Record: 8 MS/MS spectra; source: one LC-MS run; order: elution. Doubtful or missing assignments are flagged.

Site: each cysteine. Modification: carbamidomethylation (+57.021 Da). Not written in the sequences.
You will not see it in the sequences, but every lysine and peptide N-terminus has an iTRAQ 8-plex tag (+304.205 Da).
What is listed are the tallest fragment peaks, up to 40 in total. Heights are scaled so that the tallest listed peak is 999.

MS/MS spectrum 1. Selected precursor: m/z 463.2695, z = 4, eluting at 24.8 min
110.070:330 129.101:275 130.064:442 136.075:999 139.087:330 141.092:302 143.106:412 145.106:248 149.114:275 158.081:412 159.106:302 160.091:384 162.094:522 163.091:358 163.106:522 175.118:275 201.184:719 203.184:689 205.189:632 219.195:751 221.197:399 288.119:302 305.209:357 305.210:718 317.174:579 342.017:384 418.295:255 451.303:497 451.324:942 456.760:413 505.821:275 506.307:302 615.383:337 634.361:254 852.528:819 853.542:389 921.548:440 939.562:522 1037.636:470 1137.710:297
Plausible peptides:
  GRPAPEVTWTK, 90%
Molecular formula: C70[13C]14H136N22[15N]2O22; Calculated mass: 1849.0671 Da; Protein's organism: Felis catus; Stretches of unproven order: G1-P3, A4-E6, T8-T10
Explained peaks: 451.324 = y1 +K, 615.383 = b3 +GRP, 456.760 = b6++ +APE, 506.307 = b7++ +V, 921.548 = y5-NH3, 305.210 = tag ion

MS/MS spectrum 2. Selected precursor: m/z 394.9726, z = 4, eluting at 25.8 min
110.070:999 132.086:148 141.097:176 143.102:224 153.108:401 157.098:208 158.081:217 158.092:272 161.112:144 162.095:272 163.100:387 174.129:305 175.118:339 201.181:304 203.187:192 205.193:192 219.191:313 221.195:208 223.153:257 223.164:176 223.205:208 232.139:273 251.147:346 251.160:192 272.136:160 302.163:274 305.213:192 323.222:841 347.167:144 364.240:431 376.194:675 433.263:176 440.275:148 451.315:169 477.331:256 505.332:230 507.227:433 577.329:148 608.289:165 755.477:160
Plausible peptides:
  HLSLLTTMSNR, 98%
Molecular formula: C60[13C]7H117N20[15N]O20S; Calculated mass: 1575.8710 Da; Protein's organism: Felis catus; Stretches of unproven order: H1-L4, L5-T6, S9-N10
Explained peaks: 175.118 = y1 +R, 376.194 = y3 +SN, 507.227 = y4 +M, 608.289 = y5 +T, 755.477 = b4, 158.092 = y1-NH3, 272.136 = y2-NH3, 110.070 = immonium H, 305.213 = tag ion

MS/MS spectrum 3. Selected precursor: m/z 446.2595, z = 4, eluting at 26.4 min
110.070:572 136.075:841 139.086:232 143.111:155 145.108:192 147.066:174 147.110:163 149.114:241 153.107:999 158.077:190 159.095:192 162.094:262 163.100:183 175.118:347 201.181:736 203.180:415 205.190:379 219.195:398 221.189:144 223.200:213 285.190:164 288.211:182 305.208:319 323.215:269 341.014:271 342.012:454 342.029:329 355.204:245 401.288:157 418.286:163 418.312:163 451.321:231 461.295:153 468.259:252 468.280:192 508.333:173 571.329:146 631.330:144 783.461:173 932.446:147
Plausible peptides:
  IPTRPFEEGK, 60%
Explained peaks: 451.321 = y1 +K, 508.333 = y2 +G

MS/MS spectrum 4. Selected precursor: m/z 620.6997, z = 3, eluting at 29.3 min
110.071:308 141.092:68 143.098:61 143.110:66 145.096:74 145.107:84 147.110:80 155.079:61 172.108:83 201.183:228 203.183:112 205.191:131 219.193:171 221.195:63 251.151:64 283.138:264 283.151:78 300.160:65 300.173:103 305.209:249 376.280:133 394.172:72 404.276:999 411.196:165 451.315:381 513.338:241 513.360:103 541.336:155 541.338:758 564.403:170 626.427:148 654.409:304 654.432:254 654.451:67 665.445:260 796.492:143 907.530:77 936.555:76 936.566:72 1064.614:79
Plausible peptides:
  VHLPGQQMTLK, 99%
Molecular formula: C69[13C]14H142N22[15N]2O21S; Calculated mass: 1859.0912 Da; Protein's organism: Felis catus; Stretches of unproven order: P4-Q6
Explained peaks: 451.315 = y1 +K, 564.403 = y2 +L, 665.445 = y3 +T, 796.492 = y4 +M, 404.276 = b1 +V, 541.338 = b2 +H, 654.432 = b3 +L, 936.555 = b6 +PGQ, 1064.614 = b7 +Q, 907.530 = y5-NH3, 376.280 = a1, 513.338 = a2, 626.427 = a3, 155.079 = internal PG, 251.151 = internal HL, 283.138 = internal PGQ, 411.196 = internal PGQQ, 110.071 = immonium H

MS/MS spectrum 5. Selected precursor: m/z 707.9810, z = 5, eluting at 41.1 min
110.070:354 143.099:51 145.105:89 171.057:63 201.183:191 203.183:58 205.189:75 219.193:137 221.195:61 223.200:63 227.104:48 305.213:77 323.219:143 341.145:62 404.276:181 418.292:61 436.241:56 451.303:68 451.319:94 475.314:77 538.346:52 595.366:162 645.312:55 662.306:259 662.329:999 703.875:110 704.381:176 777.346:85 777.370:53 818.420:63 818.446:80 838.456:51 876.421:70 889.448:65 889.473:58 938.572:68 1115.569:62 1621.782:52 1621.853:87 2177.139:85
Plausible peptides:
  VANDNAPEHALRPGFLSTFALATDQGSK, 90%
Molecular formula: C142[13C]14H247N43[15N]2O48; Calculated mass: 3534.8681 Da; Protein's organism: Felis catus; Stretches of unproven order: N3-D4, P7-E8, H9-A10, L11-T23, D24-Q25
Explained peaks: 451.319 = y1 +K, 538.346 = y2 +S, 595.366 = y3 +G, 838.456 = y5 +DQ, 404.276 = b1 +V, 475.314 = b2 +A, 704.381 = b4 +ND, 818.420 = b5 +N, 889.473 = b6 +A, 1115.569 = b8 +PE, 662.329 = b10++ +HA, 2177.139 = b18-H2O, 110.070 = immonium H, 305.213 = tag ion

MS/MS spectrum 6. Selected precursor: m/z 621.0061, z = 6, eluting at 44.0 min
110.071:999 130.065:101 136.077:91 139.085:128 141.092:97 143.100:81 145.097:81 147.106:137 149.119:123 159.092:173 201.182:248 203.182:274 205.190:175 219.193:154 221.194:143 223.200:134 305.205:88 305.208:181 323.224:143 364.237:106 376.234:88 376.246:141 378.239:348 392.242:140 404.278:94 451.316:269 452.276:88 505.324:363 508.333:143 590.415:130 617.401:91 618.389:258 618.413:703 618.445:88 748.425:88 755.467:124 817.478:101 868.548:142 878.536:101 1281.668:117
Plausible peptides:
  ALQEAHQQALDDLQAEEDKVNTLTK, 60%
Explained peaks: 451.316 = y1 +K, 376.246 = b1 +A, 617.401 = b3 +LQ, 817.478 = b5 +EA, 1281.668 = b9, 755.467 = y8-NH3++, 110.071 = immonium H

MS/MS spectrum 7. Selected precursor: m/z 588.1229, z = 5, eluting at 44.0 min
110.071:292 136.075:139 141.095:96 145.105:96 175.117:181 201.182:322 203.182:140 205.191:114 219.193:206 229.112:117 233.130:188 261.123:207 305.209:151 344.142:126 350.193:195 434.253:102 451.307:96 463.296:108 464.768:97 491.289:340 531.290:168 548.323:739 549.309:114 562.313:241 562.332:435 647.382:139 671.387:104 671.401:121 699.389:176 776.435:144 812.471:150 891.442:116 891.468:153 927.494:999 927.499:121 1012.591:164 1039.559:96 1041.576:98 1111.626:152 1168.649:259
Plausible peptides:
  WAHLDIAGVMTNKDEVPYLR, 99%
Molecular formula: C119[13C]14H210N34[15N]2O36S; Calculated mass: 2935.5840 Da; Protein's organism: Felis catus; Stretches of unproven order: I6-A7, V9-K13, P17-L19
Explained peaks: 175.117 = y1 +R, 548.323 = y4 +PYL, 647.382 = y5 +V, 776.435 = y6 +E, 891.468 = y7 +D, 491.289 = b1 +W, 562.332 = b2 +A, 699.389 = b3 +H, 350.193 = b3++, 812.471 = b4 +L, 927.499 = b5 +D, 1111.626 = b7 +IA, 1168.649 = b8 +G, 531.290 = y4-NH3, 463.296 = a1, 671.387 = a3, 233.130 = internal PY-CO, 261.123 = internal PY, 110.071 = immonium H, 136.075 = immonium Y

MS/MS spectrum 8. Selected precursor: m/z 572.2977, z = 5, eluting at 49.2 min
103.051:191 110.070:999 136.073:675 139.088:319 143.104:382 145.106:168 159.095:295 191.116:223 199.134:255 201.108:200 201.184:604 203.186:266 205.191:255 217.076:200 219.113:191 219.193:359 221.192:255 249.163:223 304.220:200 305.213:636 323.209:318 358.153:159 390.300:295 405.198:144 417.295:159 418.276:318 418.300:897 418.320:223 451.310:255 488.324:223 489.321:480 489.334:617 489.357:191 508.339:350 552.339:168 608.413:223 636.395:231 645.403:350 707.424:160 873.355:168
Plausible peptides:
  LAFAYLEDLHSEFDEQHGK, 90%
Molecular formula: C116[13C]14H193N31[15N]2O39; Calculated mass: 2856.4544 Da; Protein's organism: Felis catus; Stretches of unproven order: A4-Q16
Explained peaks: 451.310 = y1 +K, 508.339 = y2 +G, 645.403 = y3 +H, 323.209 = y3++, 418.300 = b1 +L, 489.334 = b2 +A, 636.395 = b3 +F, 390.300 = a1, 608.413 = a3, 110.070 = immonium H, 305.213 = tag ion

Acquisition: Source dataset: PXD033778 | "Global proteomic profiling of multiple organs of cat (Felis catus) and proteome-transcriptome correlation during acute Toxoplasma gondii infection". The sample analysed here came from Felis catus. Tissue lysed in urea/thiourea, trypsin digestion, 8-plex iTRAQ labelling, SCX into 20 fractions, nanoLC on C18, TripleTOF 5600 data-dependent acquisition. Sample details: time: 7 days post-infection. The proteins underwent trypsin digestion. Tandem mass spectra were obtained on TripleTOF 5600.